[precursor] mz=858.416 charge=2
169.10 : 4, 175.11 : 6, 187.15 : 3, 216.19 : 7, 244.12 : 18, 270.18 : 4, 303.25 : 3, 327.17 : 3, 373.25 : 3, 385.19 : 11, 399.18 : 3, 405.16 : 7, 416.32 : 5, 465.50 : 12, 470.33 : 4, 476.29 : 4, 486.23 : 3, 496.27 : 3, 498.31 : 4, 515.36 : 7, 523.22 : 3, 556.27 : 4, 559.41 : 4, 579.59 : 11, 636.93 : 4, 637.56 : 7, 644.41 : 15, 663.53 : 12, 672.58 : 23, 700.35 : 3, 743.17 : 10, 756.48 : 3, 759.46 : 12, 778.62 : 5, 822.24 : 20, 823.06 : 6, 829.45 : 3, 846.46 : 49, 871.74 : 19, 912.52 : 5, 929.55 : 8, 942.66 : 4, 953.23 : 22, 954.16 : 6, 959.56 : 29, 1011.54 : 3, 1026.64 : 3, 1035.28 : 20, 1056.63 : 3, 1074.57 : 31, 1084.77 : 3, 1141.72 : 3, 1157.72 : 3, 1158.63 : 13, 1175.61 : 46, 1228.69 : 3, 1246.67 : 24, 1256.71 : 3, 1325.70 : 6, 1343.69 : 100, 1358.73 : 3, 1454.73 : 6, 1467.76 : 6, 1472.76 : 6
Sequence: GWEPATDISDEVLQR
Match probability: 99%
Modified residues: none
Share of listed intensity explained: 68%
Residues whose order the peaks leave open: G1-W2
Matched peaks: 175.11 (y1), 216.19 (a2), 244.12 (b2), 303.25 (y2), 373.25 (b3), 399.18 (y3-NH3), 416.32 (y3), 470.33 (b4), 498.31 (y4-NH3), 515.36 (y4), 523.22 (b5-H2O), 579.59 (y10-H2O++), 644.41 (y5), 663.53 (y12-H2O++), 672.58 (y12++), 759.46 (y6), 829.45 (y7-NH3), 846.46 (y7), 929.55 (a9), 959.56 (y8), 1056.63 (y9-H2O), 1074.57 (y9), 1157.72 (y10-H2O), 1158.63 (y10-NH3), 1175.61 (y10), 1228.69 (y11-H2O), 1246.67 (y11), 1325.70 (y12-H2O), 1343.69 (y12), 1454.73 (y13-H2O), 1472.76 (y13)

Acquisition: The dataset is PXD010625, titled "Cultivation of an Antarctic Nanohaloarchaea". Experimental condition: run type: fraction series; organism: Candidatus Nanohaloarchaeum antarcticus with Halorubrum lacusprofundi (enrichment co-culture); material: cells (whole cell protein extract); extract: SDS-PAGE gel slice, in-gel trypsin digest; fraction: gel slice below 52 kDa. The digest was prepared with trypsin. Recorded on Orbitrap Fusion Lumos. Fragment masses are of low resolution, good to about 0.5 m/z.